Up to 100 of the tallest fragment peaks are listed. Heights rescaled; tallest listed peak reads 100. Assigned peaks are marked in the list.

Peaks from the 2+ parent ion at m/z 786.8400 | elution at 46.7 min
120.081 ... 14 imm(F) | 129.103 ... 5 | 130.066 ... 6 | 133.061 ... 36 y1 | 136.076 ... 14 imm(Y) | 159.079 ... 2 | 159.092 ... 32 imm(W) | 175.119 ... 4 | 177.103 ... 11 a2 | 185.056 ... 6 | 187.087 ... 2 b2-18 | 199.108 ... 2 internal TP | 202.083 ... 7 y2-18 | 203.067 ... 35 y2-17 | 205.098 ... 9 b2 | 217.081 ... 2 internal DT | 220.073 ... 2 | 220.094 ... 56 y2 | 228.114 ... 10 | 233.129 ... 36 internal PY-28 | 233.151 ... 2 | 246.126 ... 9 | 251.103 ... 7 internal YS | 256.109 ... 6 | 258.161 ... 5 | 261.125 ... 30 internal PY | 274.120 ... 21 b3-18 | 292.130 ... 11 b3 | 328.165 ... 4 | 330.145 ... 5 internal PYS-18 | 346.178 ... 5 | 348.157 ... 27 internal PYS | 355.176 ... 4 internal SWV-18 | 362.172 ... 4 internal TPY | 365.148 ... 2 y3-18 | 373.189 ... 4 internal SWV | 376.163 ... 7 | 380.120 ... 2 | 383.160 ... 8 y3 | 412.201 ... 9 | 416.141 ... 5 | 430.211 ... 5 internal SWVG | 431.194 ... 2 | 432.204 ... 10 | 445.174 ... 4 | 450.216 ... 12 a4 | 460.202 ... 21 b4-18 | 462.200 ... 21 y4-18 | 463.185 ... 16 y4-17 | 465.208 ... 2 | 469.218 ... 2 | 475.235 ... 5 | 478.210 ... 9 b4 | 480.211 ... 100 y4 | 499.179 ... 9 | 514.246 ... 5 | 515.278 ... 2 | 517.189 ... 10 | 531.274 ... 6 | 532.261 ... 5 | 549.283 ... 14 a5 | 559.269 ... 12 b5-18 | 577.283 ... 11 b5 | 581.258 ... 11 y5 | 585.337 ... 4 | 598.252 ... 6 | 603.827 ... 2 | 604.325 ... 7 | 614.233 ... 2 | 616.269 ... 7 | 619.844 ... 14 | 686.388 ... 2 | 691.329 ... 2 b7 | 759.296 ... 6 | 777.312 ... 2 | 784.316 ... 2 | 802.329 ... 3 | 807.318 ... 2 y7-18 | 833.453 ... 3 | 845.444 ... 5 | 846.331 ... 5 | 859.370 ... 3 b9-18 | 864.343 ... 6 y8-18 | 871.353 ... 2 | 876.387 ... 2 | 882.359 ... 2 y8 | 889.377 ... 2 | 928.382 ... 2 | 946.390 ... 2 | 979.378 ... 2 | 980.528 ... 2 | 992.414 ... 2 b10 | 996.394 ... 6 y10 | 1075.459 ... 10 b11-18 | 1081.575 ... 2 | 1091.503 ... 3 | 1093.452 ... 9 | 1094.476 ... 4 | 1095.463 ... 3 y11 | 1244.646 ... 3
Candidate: GFSWVGGGEDTPYSN
Probability correct: 99%
Alternative assignments: none close
Formula: C70H93N17O25; Monoisotopic mass: 1571.6529 Da; Intensity explained: 72%; Bonds covered: 10 of 14; Species: Homo sapiens

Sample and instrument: The sample derives from Homo sapiens. Fragment ions were generated by HCD.